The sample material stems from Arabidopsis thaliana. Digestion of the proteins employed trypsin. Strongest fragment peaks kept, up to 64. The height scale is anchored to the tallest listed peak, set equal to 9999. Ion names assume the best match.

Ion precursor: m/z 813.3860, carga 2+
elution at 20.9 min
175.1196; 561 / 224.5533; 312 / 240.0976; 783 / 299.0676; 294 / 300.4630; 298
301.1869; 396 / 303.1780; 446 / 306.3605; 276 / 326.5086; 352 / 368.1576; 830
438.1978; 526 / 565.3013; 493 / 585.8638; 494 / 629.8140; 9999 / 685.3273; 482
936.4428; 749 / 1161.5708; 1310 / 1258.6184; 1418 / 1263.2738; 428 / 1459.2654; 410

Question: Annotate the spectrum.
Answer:
175.1196  y1 +R
303.1780  y2 +Q
565.3013  y4 +YV
936.4428  y7 +DQQ
1161.5708  y9 +PQ
1258.6184  y10 +P
629.8140  y10++
240.0976  b2 +[Gln->pyro-Glu]-QQ
368.1576  b3 +Q
685.3273  y11-NH3++
438.1978  internal PPQD

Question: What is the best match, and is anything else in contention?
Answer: [Gln->pyro-Glu]-QQQPPQDQQYVQR
Assignment confidence: 0.99

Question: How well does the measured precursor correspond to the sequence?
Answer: Error -1.2 ppm vs. calculated m/z 813.3870.